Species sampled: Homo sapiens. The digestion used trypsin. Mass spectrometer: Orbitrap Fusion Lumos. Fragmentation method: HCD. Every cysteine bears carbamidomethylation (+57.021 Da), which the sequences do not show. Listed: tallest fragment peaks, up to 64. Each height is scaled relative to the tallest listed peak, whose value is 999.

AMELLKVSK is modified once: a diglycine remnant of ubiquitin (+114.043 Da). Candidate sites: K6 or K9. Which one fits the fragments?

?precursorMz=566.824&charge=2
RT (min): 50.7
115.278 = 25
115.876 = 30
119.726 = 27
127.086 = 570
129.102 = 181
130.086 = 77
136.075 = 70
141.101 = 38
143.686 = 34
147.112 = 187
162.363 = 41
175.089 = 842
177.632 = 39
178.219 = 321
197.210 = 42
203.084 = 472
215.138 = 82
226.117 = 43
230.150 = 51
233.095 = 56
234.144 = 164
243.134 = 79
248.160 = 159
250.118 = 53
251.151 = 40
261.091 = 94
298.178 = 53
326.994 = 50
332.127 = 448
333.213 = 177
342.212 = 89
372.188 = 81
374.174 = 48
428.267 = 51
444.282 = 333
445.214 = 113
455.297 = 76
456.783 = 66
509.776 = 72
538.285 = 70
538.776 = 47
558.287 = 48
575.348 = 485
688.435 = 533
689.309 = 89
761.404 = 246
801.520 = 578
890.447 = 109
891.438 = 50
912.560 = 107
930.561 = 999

The site that agrees with y1 at 147.112, y2 at 234.144 and y3 at 333.213 is K6 and not K9. The modification is placed on K6, which gives AMELLK[GG]VSK.

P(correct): 0.99
Labelled peaks:
m/z 147.112: y1
m/z 234.144: y2
m/z 333.213: y3
m/z 575.348: y4
m/z 688.435: y5
m/z 801.520: y6
m/z 930.561: y7
m/z 203.084: b2
m/z 332.127: b3
m/z 445.214: b4
m/z 129.102: y1-H2O
m/z 130.086: y1-NH3
m/z 912.560: y7-H2O
m/z 456.783: y7-H2O^2+
m/z 175.089: a2
m/z 215.138: int EL-CO
m/z 233.095: int ME-CO
m/z 243.134: int EL
m/z 261.091: int ME
m/z 342.212: int K[GG]V
m/z 374.174: int MEL
m/z 455.297: int LK[GG]V